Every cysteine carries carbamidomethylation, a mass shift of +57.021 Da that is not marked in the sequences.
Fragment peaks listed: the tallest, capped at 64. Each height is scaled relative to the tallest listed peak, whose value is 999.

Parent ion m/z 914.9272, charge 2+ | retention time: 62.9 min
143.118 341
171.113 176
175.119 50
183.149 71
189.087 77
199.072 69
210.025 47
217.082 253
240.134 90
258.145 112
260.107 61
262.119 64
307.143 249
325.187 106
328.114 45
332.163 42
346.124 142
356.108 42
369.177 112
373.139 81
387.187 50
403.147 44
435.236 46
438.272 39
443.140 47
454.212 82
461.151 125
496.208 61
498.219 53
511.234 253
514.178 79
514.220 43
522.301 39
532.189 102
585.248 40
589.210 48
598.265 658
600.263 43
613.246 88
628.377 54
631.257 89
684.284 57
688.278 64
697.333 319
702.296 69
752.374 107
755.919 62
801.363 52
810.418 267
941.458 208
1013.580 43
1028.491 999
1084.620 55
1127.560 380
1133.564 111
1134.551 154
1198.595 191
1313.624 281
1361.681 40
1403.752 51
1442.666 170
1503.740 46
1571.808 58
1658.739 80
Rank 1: GISEEDAVSMLVSGFCK
ID confidence: very strong, 99%
Chemical formula: C77H125N19O28S2
Monoisotopic mass: 1827.8383 Da
Precursor mass error: +0.9 ppm
Matched intensity: 76%
Source protein: Iron-sulfur cluster assembly SufBD family protein slr0074 (slr0074, Q55790)
Position in protein: 437-453
Precursor neutral mass: 1827.840 Da
Stretches of unproven order: G1-I2, C16-K17
Peak annotations: {"143.12": "a2", "171.11": "b2", "189.09": "int(SE-CO)", "199.07": "int(SE-H2O)", "217.08": "int(SE)", "240.13": "b3-H2O", "258.15": "b3", "307.14": "y2", "328.11": "int(SEE-H2O)", "332.16": "int(SML)", "346.12": "int(SEE)", "369.18": "b4-H2O", "387.19": "b4", "454.21": "y3", "461.15": "int(SEED)", "498.22": "b5-H2O", "511.23": "y4", "598.27": "y5", "613.25": "b6-H2O", "631.26": "b6", "684.28": "b7-H2O", "697.33": "y6", "702.30": "b7", "801.36": "b8", "810.42": "y7", "941.46": "y8", "1028.49": "y9", "1127.56": "y10", "1198.60": "y11", "1313.62": "y12", "1442.67": "y13", "1658.74": "y15"}

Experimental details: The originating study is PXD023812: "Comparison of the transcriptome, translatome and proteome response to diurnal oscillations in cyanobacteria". The sample was taken from Synechocystis sp. PCC 6803 substr. GT-I. Peptides were generated by digestion with trypsin. Data were collected with HCD fragmentation on Q Exactive HF.